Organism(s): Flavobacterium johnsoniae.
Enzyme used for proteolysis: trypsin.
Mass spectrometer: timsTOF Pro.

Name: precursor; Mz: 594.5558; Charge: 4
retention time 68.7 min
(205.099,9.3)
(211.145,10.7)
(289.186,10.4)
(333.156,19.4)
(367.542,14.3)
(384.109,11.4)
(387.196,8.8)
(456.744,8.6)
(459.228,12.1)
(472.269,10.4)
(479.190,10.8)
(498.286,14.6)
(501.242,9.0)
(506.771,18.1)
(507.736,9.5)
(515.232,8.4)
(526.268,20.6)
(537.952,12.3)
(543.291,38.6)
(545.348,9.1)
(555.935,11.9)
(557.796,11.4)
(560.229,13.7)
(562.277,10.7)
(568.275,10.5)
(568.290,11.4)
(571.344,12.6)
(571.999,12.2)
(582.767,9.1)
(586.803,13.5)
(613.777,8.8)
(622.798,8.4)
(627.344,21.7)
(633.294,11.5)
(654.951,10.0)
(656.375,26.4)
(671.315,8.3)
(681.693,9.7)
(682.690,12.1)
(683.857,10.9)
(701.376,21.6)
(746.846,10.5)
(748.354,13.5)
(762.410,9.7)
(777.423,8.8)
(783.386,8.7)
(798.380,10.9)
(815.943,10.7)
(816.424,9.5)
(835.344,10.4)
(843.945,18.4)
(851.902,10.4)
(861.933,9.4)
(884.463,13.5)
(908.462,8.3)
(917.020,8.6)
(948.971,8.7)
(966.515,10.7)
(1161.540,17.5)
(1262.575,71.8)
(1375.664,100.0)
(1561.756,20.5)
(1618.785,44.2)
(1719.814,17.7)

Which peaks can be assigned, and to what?
y6	748.354
y8^2	507.736
y9	1161.540
y10	1262.575
y11	1375.664
y11^3	459.228
y13	1561.756
y14	1618.785
y15	1719.814
y18^3	681.693
b2	205.099
b3	333.156
b5	543.291
b6	656.375
y10-H2O^2	622.798
y15-NH3^2	851.902
y16-NH3^2	908.462
b5-NH3	526.268
b9-NH3	884.463
int. PL	211.145

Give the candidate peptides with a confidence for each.
1. FGQPLITGSVLTFEHSENDRK: 0.99

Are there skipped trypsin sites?
Missed after R20; count 1.

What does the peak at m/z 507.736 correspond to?
The peak at m/z 507.736 is y8^2: the last 8 residues (EHSENDRK), charge 2+.